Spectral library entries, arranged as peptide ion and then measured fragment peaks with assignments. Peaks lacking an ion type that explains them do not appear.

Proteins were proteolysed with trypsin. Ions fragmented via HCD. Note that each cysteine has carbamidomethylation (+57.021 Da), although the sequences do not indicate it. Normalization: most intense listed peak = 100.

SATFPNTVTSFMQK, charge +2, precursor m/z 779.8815
120.081   37 <imm(F)>
129.103   9 <y1-H2O>
130.087   6 <y1-NH3>
131.082   19 <a2>
147.113   10 <y1>
159.077   27 <b2>
212.103   22 <int(PN)>
242.114   85 <b3-H2O>
257.162   8 <y2-H2O>
258.145   12 <y2-NH3>
260.125   54 <b3>
275.171   11 <y2>
295.141   10 <int(PNT-H2O)>
313.151   21 <int(PNT)>
389.182   14 <b4-H2O>
406.214   13 <y3>
412.219   8 <int(PNTV)>
553.281   13 <y4>
567.785   9 <y10-H2O²⁺>
568.282   10 <y10-NH3²⁺>
576.790   21 <y10²⁺>
640.314   19 <y5>
741.360   40 <y6>
840.430   15 <y7>
941.479   19 <y8>
1055.517   18 <y9>
1135.549   11 <b11-H2O>
1152.573   100 <y10>
1299.651   7 <y11>
1300.654   9 <y11 iso1>
Assignment confidence: confident, 99%

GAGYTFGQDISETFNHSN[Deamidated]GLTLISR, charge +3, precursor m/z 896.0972
186.087   23 <b3>
262.152   20 <y2>
321.157   46 <a4>
349.149   19 <b4>
432.186   18 <b5-H2O>
579.260   19 <b6-H2O>
730.874   22 <y13²⁺>
759.474   100 <y7>
838.918   26 <y15²⁺>
839.417   41 <y15²⁺ iso1>
874.497   35 <y8>
952.968   17 <y17²⁺>
953.477   33 <y17²⁺ iso1>
961.534   67 <y9>
1037.007   17 <y19-NH3²⁺>
1045.522   61 <y19²⁺>
1046.017   88 <y19²⁺ iso1>
1098.590   26 <y10>
1110.519   18 <y20-NH3²⁺>
1119.041   34 <y20²⁺>
1169.573   38 <y21²⁺>
1212.631   21 <y11>
1359.707   18 <y12>
1676.841   25 <y15>
Assignment confidence: confident, 99%

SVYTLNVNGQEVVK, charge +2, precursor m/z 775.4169
129.103   10 <y1-H2O>
130.086   10 <y1-NH3>
136.076   100 <imm(Y)>
147.113   20 <y1>
159.113   62 <a2>
187.108   43 <b2>
187.144   13 <int(TL-CO)>
215.140   8 <int(TL)>
228.135   10 <int(LN)>
237.124   19 <int(YT-CO)>
246.182   16 <y2>
247.108   30 <int(YT-H2O)>
265.119   30 <int(YT)>
329.183   8 <int(TLN)>
345.250   8 <y3>
350.171   21 <b3>
433.209   30 <b4-H2O>
451.218   22 <b4>
474.294   11 <y4>
546.294   10 <b5-H2O>
659.374   29 <y6>
756.385   9 <y7-NH3>
773.417   70 <y7>
872.484   38 <y8>
969.510   11 <y9-NH3>
986.527   75 <y9>
1099.612   35 <y10>
1183.637   6 <y11-NH3>
1200.657   28 <y11>
1363.720   17 <y12>
Assignment confidence: confident, 99%

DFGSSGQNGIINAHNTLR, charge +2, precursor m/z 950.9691
175.119   40 <y1>
235.108   42 <a2>
263.103   33 <b2>
288.203   11 <y2>
320.124   24 <b3>
389.251   21 <y3>
476.176   13 <b5-H2O>
503.294   47 <y4>
640.354   70 <y5>
711.391   41 <y6>
747.895   10 <y14²⁺>
791.404   10 <y15²⁺>
808.411   14 <y7-NH3>
819.922   11 <y16²⁺>
820.421   20 <y16²⁺ iso1>
825.432   100 <y7>
893.451   13 <y17²⁺>
938.519   88 <y8>
942.456   31 <prec-NH3²⁺>
1051.596   22 <y9>
1108.625   70 <y10>
1222.674   69 <y11>
1350.728   13 <y12>
1407.748   18 <y13>
1408.752   20 <y13 iso1>
Assignment confidence: confident, 99%

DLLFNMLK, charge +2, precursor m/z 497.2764
84.082   7 <imm(K-NH3)>
86.097   89 <imm(L/I)>
87.056   4 <imm(N)>
88.040   6 <a1>
104.053   4 <imm(M)>
120.081   35 <imm(F)>
129.102   8 <y1-H2O>
130.087   6 <y1-NH3>
147.113   14 <y1>
201.124   100 <a2>
229.119   25 <b2>
233.165   6 <int(LF-CO)>
246.091   5 <int(NM)>
260.197   8 <y2>
261.160   5 <int(LF)>
262.119   15 <int(FN)>
359.175   3 <int(NML)>
375.203   15 <int(LFN)>
393.158   9 <int(FNM)>
505.280   11 <y4>
652.347   18 <y5>
765.435   18 <y6>
Assignment confidence: confident, 99%